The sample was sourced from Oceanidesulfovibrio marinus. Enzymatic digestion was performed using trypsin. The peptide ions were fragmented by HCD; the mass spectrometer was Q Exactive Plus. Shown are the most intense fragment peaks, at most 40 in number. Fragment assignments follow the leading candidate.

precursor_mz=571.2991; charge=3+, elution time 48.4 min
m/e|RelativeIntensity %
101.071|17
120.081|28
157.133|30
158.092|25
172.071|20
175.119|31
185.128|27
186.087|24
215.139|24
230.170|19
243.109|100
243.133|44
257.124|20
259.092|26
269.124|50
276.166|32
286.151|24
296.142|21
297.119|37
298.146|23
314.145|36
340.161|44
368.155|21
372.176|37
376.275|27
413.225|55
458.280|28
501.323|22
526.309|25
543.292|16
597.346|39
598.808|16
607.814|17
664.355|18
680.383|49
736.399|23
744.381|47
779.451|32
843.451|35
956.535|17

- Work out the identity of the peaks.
  243.109,b3
413.225,y3
680.383,y6-CH4SO
744.381,y6
243.133,int LE
597.346,y5
297.119,b4-NH3
372.176,int LEE
314.145,b4
843.451,y7
276.166,y2
779.451,y7-CH4SO
175.119,y1
157.133,int AL-CO
185.128,int AL
259.092,int EE
526.309,y4
158.092,y1-NH3
186.087,int NA
215.139,int LE-CO
286.151,a4
368.155,b5-NH3
257.124,int NAA
172.071,int GN
664.355,y11^2
101.071,a2
956.535,y8
607.814,y10^2
598.808,y10-H2O^2
543.292,y9^2

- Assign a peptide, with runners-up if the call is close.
  - AGNAALEELVM(+15.99)ALHTR | 0.99

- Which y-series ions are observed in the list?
  y1, y2, y3, y4, y5, y6, y7, y8, y9, y10 and y11.

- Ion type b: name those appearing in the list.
  b3 and b4.

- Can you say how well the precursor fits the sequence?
  The deviation from the calculated m/z of 571.2980 is +1.8 ppm.

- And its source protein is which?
  2-isopropylmalate synthase (leuA, A0A6P1ZK87), residues 236 to 251.